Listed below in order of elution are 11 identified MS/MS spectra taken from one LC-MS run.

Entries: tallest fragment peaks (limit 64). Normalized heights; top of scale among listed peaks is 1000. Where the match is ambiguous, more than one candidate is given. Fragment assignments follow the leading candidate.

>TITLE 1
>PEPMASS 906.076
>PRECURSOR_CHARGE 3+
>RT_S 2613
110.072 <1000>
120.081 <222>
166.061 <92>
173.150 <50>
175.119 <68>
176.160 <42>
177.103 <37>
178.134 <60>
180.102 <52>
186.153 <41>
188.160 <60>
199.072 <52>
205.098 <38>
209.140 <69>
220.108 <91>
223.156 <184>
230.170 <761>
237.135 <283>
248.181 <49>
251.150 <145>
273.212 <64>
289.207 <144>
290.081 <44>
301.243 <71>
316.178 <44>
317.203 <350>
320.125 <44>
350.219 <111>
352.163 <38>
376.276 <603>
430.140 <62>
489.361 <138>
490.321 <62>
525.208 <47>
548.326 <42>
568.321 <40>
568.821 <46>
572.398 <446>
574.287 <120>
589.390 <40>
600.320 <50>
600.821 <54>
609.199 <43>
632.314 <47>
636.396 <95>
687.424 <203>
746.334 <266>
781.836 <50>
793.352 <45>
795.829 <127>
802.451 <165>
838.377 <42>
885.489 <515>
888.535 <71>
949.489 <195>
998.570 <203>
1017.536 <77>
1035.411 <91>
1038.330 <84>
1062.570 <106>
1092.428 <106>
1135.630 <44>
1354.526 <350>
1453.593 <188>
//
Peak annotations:
376.28 → y1 +K[TMT6plex]
489.36 → y2 +I
636.40 → y3 +M[Oxidation]
632.31 → y8^2
317.20 → b1 +[TMT6plex]-S
574.29 → b3 +PC[Carbamidomethyl]
746.33 → b5 +GD
1035.41 → b7 +C[Carbamidomethyl]E
1092.43 → b8 +G
1354.53 → b10 +FD
1453.59 → b11 +V
795.83 → b12^2 +H
572.40 → y3-CH4SO
687.42 → y4-CH4SO
802.45 → y5-CH4SO
949.49 → y6-CH4SO
1062.57 → y7-CH4SO
600.32 → y8-CH4SO^2
289.21 → a1
177.10 → internal GF-CO
205.10 → internal GF
209.14 → internal VH-CO
223.16 → internal HI-CO
237.14 → internal VH
251.15 → internal HI
290.08 → internal C[Carbamidomethyl]E
320.13 → internal GFD
350.22 → internal VHI
352.16 → internal DVH
430.14 → internal PC[Carbamidomethyl]GD
110.07 → imm(H)
120.08 → imm(F)
230.17 → whole tag
600.82 → y8-CH4SO^2 13C
Peptide: [TMT6plex]-SPC[Carbamidomethyl]GDC[Carbamidomethyl]EGFDVHIM[Oxidation]DDM[Oxidation]IK[TMT6plex] 99%
Formula: C107[13C]8H180N26[15N]2O39S4
Cleavages seen: 11 of 18
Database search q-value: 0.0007
From protein: Protein arginine N-methyltransferase 7 (Prmt7, Q922X9)
Precursor neutral mass: 2715.206 Da

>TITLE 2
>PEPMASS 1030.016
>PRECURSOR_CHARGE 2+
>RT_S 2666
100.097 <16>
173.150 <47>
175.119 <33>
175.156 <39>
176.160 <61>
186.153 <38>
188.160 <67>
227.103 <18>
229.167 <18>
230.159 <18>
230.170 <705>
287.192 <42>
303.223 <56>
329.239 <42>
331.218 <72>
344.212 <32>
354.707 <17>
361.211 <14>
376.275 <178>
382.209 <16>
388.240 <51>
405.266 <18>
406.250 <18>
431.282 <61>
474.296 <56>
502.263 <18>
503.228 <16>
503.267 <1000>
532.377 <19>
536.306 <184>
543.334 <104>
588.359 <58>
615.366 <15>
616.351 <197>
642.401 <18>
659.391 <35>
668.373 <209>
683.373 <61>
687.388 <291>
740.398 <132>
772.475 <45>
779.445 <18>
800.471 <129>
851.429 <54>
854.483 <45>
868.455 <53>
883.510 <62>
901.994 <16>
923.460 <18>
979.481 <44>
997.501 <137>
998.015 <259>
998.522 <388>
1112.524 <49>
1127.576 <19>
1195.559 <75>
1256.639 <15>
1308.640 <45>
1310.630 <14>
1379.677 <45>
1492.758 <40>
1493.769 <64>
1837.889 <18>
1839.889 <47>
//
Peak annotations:
376.28 → y1 +K[TMT6plex]
536.31 → y2 +C[Carbamidomethyl]
683.37 → y3 +F
740.40 → y4 +G
868.46 → y5 +Q
997.50 → y6 +E
1112.52 → y7 +D
331.22 → b1 +[TMT6plex]-T
388.24 → b2 +G
503.27 → b3 +D
616.35 → b4 +I
687.39 → b5 +A
800.47 → b6 +L
851.43 → y5-NH3
979.48 → y6-H2O
1195.56 → y8-CH4SO
1308.64 → y9-CH4SO
1379.68 → y10-CH4SO
1492.76 → y11-CH4SO
883.51 → b7-CH4SO
1127.58 → b9-CH4SO
303.22 → a1
588.36 → a4
659.39 → a5
772.48 → a6
998.02 → p-CH4SO^2
230.17 → whole tag
998.52 → p-CH4SO^2 13C
1493.77 → y11-CH4SO 13C
Peptide: [TMT6plex]-TGDIALM[Oxidation]DEQGFC[Carbamidomethyl]K[TMT6plex] 99%
Formula: C82[13C]8H145N19[15N]2O29S2
Cleavages seen: 13 of 13
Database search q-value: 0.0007
From protein: Medium-chain acyl-CoA ligase ACSF2, mitochondrial (Acsf2, Q8VCW8)
Precursor neutral mass: 2058.017 Da

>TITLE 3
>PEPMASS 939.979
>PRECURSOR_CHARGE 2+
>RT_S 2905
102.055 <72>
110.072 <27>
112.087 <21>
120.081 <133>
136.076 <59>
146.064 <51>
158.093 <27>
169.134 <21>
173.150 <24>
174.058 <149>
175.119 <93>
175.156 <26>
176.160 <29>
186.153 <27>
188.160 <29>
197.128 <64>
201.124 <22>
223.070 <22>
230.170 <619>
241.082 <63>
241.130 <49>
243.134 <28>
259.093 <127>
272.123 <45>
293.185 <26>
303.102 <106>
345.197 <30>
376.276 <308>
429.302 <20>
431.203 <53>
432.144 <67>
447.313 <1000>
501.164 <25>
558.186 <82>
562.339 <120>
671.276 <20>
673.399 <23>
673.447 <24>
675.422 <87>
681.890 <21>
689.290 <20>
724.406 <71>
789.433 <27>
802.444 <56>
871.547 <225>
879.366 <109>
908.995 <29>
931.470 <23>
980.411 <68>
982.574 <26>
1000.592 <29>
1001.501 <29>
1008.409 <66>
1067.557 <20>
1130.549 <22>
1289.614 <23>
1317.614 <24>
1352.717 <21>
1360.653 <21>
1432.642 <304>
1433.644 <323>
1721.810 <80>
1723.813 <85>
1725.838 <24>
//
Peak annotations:
376.28 → y1 +K[TMT6plex]
447.31 → y2 +A
562.34 → y3 +D
675.42 → y4 +L
871.55 → y6 +PV
1000.59 → y7 +E
724.41 → y11^2
174.06 → b1 +[Acetyl]-M
303.10 → b2 +E
432.14 → b3 +E
879.37 → b7
1008.41 → b8 +E
1317.61 → b11 +PVL
1432.64 → b12 +D
429.30 → y2-H2O
982.57 → y7-H2O
501.16 → b4-H2O
558.19 → b5-H2O
146.06 → a1
980.41 → a8
1289.61 → a11
931.47 → p-NH3^2
169.13 → internal PV-CO
197.13 → internal PV
241.08 → internal EE-H2O
259.09 → internal EE
102.06 → imm(E)
112.09 → imm(R-NH3)
120.08 → imm(F)
230.17 → whole tag
1433.64 → b12 13C
Peptide: [Acetyl]-MEESGFREPVLDAK[TMT6plex] 99%
Formula: C79[13C]4H132N19[15N]O27S
Cleavages seen: 9 of 13
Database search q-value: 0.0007
From protein: COMM domain-containing protein 6 (Commd6, Q3V4B5)
Precursor neutral mass: 1877.943 Da

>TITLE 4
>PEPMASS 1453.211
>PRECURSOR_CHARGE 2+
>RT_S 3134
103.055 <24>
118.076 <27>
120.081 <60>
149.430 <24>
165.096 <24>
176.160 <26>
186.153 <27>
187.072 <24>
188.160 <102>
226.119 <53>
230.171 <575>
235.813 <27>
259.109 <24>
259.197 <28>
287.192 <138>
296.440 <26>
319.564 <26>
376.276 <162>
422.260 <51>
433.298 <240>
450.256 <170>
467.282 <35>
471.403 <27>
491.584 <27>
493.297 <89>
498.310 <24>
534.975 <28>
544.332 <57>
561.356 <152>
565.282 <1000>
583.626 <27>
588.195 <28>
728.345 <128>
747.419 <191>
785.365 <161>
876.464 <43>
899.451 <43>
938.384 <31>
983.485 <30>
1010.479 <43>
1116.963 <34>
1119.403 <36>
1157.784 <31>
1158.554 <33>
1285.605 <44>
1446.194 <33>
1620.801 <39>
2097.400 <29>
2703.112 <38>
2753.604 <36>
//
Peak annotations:
376.28 → y1 +K[TMT6plex]
433.30 → y2 +G
561.36 → y3 +Q
747.42 → y5 +GE
876.46 → y6 +E
1620.80 → y13
287.19 → b1 +[TMT6plex]-G
450.26 → b2 +Y
565.28 → b3 +D
728.35 → b4 +Y
785.37 → b5 +G
1010.48 → b7 +PQ
1285.61 → b9 +FQ
544.33 → y3-NH3
259.20 → a1
422.26 → a2
187.07 → internal EG
226.12 → internal PQ
120.08 → imm(F)
230.17 → whole tag
Peptide: [TMT6plex]-GYDYGPQFQGIC[Carbamidomethyl]EATLEGEQGK[TMT6plex] 99%
Formula: C122[13C]8H195N29[15N]2O42S
Cleavages seen: 12 of 21
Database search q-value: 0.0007
From protein: Fatty acid synthase (Fasn, P19096)
Precursor neutral mass: 2904.407 Da

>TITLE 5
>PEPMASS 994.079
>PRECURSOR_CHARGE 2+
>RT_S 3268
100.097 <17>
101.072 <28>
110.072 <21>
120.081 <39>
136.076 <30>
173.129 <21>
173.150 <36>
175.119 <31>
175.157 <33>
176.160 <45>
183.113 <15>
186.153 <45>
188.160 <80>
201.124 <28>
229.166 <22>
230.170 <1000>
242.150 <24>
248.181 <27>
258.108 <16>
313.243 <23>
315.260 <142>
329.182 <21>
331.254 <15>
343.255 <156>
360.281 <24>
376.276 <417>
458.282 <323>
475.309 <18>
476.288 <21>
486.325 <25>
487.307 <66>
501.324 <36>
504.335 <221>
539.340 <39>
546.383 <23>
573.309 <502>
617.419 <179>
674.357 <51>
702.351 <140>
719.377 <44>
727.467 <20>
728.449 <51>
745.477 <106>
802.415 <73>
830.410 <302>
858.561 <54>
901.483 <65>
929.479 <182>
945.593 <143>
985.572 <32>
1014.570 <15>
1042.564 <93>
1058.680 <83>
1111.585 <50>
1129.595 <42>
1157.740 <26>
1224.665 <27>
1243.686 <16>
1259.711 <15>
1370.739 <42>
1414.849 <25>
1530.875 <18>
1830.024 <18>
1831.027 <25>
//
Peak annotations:
376.28 → y1 +K[TMT6plex]
504.34 → y2 +Q
617.42 → y3 +L
745.48 → y4 +Q
858.56 → y5 +L
945.59 → y6 +S
1058.68 → y7 +L
1157.74 → y8 +V
1414.85 → y10 +EQ
343.26 → b1 +[TMT6plex]-I
458.28 → b2 +D
573.31 → b3 +D
702.35 → b4 +E
830.41 → b5 +Q
929.48 → b6 +V
1042.56 → b7 +L
1129.60 → b8 +S
1370.74 → b10 +LQ
486.33 → y2-H2O
487.31 → y2-NH3
727.47 → y4-H2O
728.45 → y4-NH3
1111.59 → b8-H2O
1224.67 → b9-H2O
315.26 → a1
674.36 → a4
802.42 → a5
901.48 → a6
1014.57 → a7
985.57 → p-NH3^2
173.13 → internal LS-CO
183.11 → internal LS-H2O
201.12 → internal LS
242.15 → internal LQ
258.11 → internal EQ
329.18 → internal SLQ
101.07 → imm(Q)
230.17 → whole tag
Peptide: [TMT6plex]-IDDEQVLSLQLQK[TMT6plex] 99%
Formula: C82[13C]8H153N19[15N]2O28
Cleavages seen: 12 of 12
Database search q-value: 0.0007
From protein: Myosin, heavy polypeptide 13, skeletal muscle (Myh13, B1AR69)
Precursor neutral mass: 1986.143 Da

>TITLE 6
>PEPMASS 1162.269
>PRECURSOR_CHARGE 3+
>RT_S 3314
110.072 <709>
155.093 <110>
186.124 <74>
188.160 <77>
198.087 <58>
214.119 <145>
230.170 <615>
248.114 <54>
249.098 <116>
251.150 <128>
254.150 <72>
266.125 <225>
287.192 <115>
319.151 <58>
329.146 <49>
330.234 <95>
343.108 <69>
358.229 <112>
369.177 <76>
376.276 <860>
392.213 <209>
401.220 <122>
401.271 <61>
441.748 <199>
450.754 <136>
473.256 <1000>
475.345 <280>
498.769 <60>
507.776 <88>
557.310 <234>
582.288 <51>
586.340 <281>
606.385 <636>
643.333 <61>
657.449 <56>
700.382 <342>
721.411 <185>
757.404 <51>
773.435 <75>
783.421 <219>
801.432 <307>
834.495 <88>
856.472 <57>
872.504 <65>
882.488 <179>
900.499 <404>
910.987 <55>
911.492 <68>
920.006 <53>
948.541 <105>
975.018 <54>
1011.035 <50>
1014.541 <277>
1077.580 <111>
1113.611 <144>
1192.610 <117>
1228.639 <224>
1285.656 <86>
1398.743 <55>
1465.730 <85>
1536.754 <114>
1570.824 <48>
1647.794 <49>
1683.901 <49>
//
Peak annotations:
376.28 → y1 +K[TMT6plex]
475.35 → y2 +V
606.39 → y3 +M
721.41 → y4 +D
834.50 → y5 +L
948.54 → y6 +N
1077.58 → y7 +E
1192.61 → y8 +D
1465.73 → y10 +C[Carbamidomethyl]I
1536.75 → y11 +A
287.19 → b1 +[TMT6plex]-G
358.23 → b2 +A
473.26 → b3 +D
586.34 → b4 +I
700.38 → b5 +N
801.43 → b6 +T
900.50 → b7 +V
1014.54 → b8 +N
1113.61 → b9 +V
1228.64 → b10 +D
1285.66 → b11 +G
1398.74 → b12 +L
1570.82 → b14 +TA
1683.90 → b15 +L
910.99 → b16^2 +H
975.02 → b17^2 +Q
1647.79 → y12-NH3
783.42 → b6-H2O
882.49 → b7-H2O
330.23 → a2
773.44 → a6
872.50 → a7
186.12 → internal VN-CO
214.12 → internal VN
251.15 → internal LH
266.13 → internal HQ
329.15 → internal NVD
110.07 → imm(H)
230.17 → whole tag
911.49 → b16^2 13C
Peptide: [TMT6plex]-GADINTVNVDGLTALHQAC[Carbamidomethyl]IDENLDMVK[TMT6plex] 99%
Formula: C142[13C]8H248N38[15N]2O50S2
Cleavages seen: 25 of 27
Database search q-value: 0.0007
From protein: Protein phosphatase 1 regulatory subunit 12B (Ppp1r12b, Q8BG95)
Precursor neutral mass: 3483.785 Da

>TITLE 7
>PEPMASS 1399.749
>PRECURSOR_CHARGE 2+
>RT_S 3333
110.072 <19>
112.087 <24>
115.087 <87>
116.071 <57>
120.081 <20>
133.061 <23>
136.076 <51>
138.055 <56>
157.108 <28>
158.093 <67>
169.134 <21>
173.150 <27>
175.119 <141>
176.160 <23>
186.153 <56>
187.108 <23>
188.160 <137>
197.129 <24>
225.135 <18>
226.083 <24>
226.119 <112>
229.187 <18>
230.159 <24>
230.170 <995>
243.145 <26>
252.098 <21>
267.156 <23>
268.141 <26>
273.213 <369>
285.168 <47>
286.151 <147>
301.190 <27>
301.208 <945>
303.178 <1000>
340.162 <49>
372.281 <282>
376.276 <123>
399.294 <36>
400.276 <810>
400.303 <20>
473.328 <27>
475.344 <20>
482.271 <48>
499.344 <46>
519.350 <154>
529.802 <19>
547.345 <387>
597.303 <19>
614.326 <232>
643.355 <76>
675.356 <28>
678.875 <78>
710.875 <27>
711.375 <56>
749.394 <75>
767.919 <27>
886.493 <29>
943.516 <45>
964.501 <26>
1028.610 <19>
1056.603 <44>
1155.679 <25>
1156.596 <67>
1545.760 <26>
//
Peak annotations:
175.12 → y1 +R
303.18 → y2 +Q
614.33 → y5 +PVD
1156.60 → y10
301.21 → b1 +[TMT6plex]-A
400.28 → b2 +V
547.35 → b3 +F
886.49 → b6 +PQN
943.52 → b7 +G
1056.60 → b8 +L
1155.68 → b9 +V
157.11 → y1-H2O
158.09 → y1-NH3
285.17 → y2-H2O
286.15 → y2-NH3
597.30 → y5-NH3
273.21 → a1
372.28 → a2
519.35 → a3
1028.61 → a8
169.13 → internal PV-CO
187.11 → internal VS
197.13 → internal PV
226.12 → internal PQ
340.16 → internal PQN
112.09 → imm(R-NH3)
120.08 → imm(F)
230.17 → whole tag
Peptide: [TMT6plex]-AVFPQNGLVVSSVDVQSVEPVDQR 90%
Formula: C120[13C]4H201N32[15N]O40
Cleavages seen: 11 of 23
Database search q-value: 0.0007
From protein: Major vault protein (Mvp, Q9EQK5)
Precursor neutral mass: 2797.483 Da

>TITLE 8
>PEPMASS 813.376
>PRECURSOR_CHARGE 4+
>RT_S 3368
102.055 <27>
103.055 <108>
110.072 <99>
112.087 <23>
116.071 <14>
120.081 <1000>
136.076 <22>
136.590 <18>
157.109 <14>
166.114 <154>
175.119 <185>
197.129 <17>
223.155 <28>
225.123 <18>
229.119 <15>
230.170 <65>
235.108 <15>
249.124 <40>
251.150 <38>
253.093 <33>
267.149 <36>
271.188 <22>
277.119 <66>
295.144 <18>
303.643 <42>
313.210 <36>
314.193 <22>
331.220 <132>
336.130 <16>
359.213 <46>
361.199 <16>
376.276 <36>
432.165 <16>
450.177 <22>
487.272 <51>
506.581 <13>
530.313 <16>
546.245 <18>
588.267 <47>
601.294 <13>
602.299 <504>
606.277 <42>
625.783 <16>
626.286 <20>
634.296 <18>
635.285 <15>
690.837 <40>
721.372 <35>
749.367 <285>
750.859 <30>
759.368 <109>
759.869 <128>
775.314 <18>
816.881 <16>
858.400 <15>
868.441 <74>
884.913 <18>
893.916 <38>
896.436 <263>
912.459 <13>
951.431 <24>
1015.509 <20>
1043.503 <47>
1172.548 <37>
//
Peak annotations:
175.12 → y1 +R
331.22 → y2 +R
166.11 → y2^2
606.28 → y4 +C[Carbamidomethyl]D
303.64 → y4^2
634.30 → y10^2
690.84 → y11^2 +L
759.37 → y12^2 +H
506.58 → y12^3
816.88 → y13^2 +D
359.21 → b1 +[TMT6plex]-E
487.27 → b2 +Q
602.30 → b3 +D
749.37 → b4 +F
896.44 → b5 +F
1043.50 → b6 +F
1172.55 → b7 +E
157.11 → y1-H2O
313.21 → y2-H2O
314.19 → y2-NH3
588.27 → y4-H2O
775.31 → y6-NH3
625.78 → y10-NH3^2
750.86 → y12-NH3^2
721.37 → a4
868.44 → a5
1015.51 → a6
223.16 → internal HL-CO
229.12 → internal LD
235.11 → internal SF
249.12 → internal FE-CO
251.15 → internal HL
253.09 → internal DH
267.15 → internal FF-CO
277.12 → internal FE
295.14 → internal FF
432.17 → internal C[Carbamidomethyl]DR
102.06 → imm(E)
110.07 → imm(H)
112.09 → imm(R-NH3)
120.08 → imm(F)
230.17 → whole tag
626.29 → y10-NH3^2 13C
759.87 → y12^2 13C
Peptide: [TMT6plex]-EQDFFFELDAM[Oxidation]DHLQSFIADC[Carbamidomethyl]DRR 99%
Formula: C139[13C]4H209N36[15N]O46S2
Cleavages seen: 14 of 23
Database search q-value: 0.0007
From protein: Putative RNA-binding protein Luc7-like 2 (Luc7l2, Q7TNC4)
Precursor neutral mass: 3249.475 Da

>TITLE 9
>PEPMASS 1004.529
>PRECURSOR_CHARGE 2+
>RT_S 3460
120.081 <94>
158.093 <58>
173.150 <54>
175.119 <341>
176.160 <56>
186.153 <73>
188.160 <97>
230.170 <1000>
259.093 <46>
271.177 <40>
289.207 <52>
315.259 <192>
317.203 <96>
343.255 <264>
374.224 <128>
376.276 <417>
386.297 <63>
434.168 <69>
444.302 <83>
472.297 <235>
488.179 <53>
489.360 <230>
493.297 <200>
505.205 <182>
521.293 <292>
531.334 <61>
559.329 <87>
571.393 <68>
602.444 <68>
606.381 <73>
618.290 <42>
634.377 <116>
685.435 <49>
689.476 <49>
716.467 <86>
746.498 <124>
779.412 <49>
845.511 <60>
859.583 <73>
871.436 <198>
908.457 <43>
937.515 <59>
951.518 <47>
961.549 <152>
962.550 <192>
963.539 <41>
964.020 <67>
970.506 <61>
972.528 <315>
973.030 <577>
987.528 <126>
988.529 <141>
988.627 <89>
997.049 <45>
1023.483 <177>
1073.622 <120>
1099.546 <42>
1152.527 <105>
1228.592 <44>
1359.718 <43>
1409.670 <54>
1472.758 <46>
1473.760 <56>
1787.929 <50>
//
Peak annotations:
175.12 → y1 +R
716.47 → y6
845.51 → y7 +E
1073.62 → y9 +VE
343.26 → b1 +[TMT6plex]-L
472.30 → b2 +E
559.33 → b3 +S
158.09 → y1-NH3
271.18 → y2-NH3
1472.76 → y13-CH4SO
871.44 → b6-CH4SO
970.51 → b7-CH4SO
1099.55 → b8-CH4SO
1228.59 → b9-CH4SO
315.26 → a1
444.30 → a2
531.33 → a3
972.53 → p-CH4SO^2
230.17 → whole tag
973.03 → p-CH4SO^2 13C
1473.76 → y13-CH4SO 13C
Peptide: [TMT6plex]-LESM[Oxidation]NDVEELTTLLR 99%
Formula: C82[13C]4H147N20[15N]O31S
Cleavages seen: 7 of 14
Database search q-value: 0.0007
From protein: Smoothelin (Smtn, Q921U8)
Precursor neutral mass: 2007.043 Da

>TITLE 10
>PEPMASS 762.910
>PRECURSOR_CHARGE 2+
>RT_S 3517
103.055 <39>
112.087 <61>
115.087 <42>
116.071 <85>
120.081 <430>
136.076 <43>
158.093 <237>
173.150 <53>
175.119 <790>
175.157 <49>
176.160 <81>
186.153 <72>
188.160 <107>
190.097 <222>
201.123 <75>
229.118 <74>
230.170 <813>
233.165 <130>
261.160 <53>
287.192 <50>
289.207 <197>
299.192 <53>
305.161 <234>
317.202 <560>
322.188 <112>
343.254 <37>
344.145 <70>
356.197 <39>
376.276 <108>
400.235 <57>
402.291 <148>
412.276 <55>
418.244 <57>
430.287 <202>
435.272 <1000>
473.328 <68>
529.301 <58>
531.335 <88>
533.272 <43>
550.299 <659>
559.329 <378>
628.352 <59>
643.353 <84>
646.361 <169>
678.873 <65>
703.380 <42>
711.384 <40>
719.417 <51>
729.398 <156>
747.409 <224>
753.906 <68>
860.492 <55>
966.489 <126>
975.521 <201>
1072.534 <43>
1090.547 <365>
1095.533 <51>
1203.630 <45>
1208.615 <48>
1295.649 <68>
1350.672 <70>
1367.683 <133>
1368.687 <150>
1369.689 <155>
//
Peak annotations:
175.12 → y1 +R
322.19 → y2 +F
435.27 → y3 +L
550.30 → y4 +D
966.49 → y8
1095.53 → y9 +E
1208.62 → y10 +I
317.20 → b1 +[TMT6plex]-S
430.29 → b2 +I
559.33 → b3 +E
646.36 → b4 +S
747.41 → b5 +T
860.49 → b6 +L
975.52 → b7 +D
1090.55 → b8 +D
1203.63 → b9 +L
158.09 → y1-NH3
305.16 → y2-NH3
418.24 → y3-NH3
533.27 → y4-NH3
412.28 → b2-H2O
628.35 → b4-H2O
729.40 → b5-H2O
1072.53 → b8-H2O
289.21 → a1
402.29 → a2
531.34 → a3
719.42 → a5
753.91 → p-H2O^2
201.12 → internal LD-CO
229.12 → internal LD
233.17 → internal LF-CO
261.16 → internal LF
344.15 → internal LDD
112.09 → imm(R-NH3)
120.08 → imm(F)
230.17 → whole tag
Peptide: [TMT6plex]-SIESTLDDLFR 99%
Formula: C64[13C]4H110N15[15N]O23
Cleavages seen: 10 of 10
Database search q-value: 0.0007
From protein: Agrin (Agrn, A2ASQ1)
Precursor neutral mass: 1523.805 Da

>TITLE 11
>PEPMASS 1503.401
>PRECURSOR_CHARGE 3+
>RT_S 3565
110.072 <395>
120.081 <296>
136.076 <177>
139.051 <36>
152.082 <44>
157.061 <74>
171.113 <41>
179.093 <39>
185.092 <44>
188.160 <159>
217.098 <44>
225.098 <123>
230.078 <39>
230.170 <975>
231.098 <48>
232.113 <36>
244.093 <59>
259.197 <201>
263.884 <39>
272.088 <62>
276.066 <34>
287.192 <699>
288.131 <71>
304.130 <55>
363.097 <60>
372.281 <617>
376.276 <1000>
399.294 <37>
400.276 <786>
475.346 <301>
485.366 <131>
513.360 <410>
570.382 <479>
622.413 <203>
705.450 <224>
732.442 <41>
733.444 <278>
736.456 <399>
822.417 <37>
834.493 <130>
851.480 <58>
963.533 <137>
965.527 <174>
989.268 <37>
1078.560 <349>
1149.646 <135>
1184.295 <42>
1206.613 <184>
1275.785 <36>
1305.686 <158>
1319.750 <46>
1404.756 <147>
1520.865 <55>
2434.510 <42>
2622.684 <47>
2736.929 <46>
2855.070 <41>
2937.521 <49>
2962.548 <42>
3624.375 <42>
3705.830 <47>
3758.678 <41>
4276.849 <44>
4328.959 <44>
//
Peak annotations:
376.28 → y1 +K[TMT6plex]
475.35 → y2 +V
622.41 → y3 +F
736.46 → y4 +N
851.48 → y5 +D
965.53 → y6 +N
1149.65 → y8 +AL
1319.75 → y10 +GI
287.19 → b1 +[TMT6plex]-G
400.28 → b2 +I
513.36 → b3 +L
570.38 → b4 +G
733.44 → b5 +Y
834.49 → b6 +T
963.53 → b7 +E
1078.56 → b8 +D
1206.61 → b9 +Q
1305.69 → b10 +V
1404.76 → b11 +V
3758.68 → y33-NH3
259.20 → a1
372.28 → a2
485.37 → a3
705.45 → a5
171.11 → internal LG
225.10 → internal SH
230.08 → internal ND
231.10 → internal TE
244.09 → internal DQ
276.07 → internal C[Carbamidomethyl]D
363.10 → internal SC[Carbamidomethyl]D
110.07 → imm(H)
120.08 → imm(F)
136.08 → imm(Y)
230.17 → whole tag
Peptide: [TMT6plex]-GILGYTEDQVVSC[Carbamidomethyl]DFNSNSHSSTFDAGAGIALNDNFVK[TMT6plex] 99%
Formula: C190[13C]8H301N49[15N]2O67S
Cleavages seen: 19 of 37
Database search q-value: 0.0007
Precursor neutral mass: 4507.181 Da

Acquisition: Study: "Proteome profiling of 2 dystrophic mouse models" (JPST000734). Source organism: Mus musculus. Sample conditions: strain: C57BL/6 background; material: tibialis anterior muscle; health: mixed: healthy and Duchenne muscular dystrophy models; multiplexed genotypes: wild type, mdx, mdx52 (3 mice each); fraction: IEF fraction 17. Proteolysis: trypsin. Acquired on Q Exactive with HCD.